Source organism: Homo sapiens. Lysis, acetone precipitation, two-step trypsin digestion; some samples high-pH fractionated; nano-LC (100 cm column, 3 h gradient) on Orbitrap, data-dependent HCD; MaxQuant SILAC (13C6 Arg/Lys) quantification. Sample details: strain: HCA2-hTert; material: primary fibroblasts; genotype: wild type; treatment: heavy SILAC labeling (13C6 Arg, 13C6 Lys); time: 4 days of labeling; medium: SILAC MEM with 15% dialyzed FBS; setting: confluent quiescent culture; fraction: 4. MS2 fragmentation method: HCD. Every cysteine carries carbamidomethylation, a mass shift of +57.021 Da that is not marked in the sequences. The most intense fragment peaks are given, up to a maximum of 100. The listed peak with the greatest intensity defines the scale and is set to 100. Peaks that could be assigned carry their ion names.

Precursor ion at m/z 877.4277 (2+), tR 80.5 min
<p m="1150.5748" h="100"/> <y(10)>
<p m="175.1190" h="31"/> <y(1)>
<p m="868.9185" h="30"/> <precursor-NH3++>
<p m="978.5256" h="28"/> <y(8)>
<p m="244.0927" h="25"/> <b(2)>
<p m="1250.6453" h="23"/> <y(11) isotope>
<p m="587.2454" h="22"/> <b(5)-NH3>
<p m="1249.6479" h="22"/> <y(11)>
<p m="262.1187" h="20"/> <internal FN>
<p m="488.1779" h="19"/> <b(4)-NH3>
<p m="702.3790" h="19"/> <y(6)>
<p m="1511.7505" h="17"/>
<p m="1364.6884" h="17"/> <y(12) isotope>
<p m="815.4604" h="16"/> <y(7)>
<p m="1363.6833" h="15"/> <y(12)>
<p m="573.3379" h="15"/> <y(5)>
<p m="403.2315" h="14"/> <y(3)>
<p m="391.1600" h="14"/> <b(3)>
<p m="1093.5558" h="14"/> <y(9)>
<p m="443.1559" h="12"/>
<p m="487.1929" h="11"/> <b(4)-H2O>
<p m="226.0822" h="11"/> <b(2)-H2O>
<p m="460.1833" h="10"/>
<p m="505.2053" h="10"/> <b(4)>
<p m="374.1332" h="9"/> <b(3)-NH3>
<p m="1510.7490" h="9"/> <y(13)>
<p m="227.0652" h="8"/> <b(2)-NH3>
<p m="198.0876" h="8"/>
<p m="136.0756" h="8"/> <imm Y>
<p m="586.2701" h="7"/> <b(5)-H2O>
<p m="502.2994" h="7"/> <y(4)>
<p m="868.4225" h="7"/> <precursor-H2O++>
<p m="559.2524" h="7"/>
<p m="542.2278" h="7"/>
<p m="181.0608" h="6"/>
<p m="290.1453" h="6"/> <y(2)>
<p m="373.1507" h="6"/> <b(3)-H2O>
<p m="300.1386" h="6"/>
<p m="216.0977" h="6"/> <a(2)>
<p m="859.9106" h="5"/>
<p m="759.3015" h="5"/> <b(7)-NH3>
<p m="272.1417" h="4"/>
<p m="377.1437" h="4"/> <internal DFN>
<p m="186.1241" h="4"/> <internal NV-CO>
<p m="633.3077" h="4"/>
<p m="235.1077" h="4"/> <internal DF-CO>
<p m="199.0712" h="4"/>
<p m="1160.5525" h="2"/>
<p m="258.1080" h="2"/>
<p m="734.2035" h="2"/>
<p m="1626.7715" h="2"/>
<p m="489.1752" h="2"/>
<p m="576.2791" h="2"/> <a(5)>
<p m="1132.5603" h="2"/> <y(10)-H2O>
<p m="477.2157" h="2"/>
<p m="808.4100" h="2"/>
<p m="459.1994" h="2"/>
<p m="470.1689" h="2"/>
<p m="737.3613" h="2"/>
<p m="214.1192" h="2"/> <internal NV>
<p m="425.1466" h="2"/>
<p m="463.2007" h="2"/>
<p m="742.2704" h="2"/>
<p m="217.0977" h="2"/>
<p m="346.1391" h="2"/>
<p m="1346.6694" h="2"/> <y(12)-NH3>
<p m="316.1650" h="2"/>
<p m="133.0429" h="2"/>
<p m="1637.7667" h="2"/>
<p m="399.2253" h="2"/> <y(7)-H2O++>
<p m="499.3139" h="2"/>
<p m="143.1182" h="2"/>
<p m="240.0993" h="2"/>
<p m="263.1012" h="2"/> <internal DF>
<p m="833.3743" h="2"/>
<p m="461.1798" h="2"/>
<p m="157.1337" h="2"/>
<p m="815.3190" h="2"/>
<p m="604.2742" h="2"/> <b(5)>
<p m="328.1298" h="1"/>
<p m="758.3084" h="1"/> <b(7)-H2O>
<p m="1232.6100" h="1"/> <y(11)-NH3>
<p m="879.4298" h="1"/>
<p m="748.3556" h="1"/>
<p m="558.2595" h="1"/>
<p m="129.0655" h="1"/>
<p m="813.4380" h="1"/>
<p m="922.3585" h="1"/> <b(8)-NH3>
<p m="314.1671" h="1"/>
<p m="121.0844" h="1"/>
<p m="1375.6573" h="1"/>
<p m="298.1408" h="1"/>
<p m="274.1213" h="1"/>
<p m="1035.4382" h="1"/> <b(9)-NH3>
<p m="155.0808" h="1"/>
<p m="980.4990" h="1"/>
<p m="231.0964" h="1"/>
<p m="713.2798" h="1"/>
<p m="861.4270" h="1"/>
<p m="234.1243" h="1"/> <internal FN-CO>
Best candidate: QDFNVGDYIEAVLDR (firm, 99%)
Chemical formula: C77H116N20O27
Monoisotopic mass: 1752.8319 Da
Backbone bonds with an ion: 13 of 14
Source protein: Glycogen phosphorylase, brain form (PYGB, P11216)
Position in protein: 256-270
Organism: Homo sapiens
Precursor neutral mass: 1752.841 Da
Residues whose order the peaks leave open: Q1-D2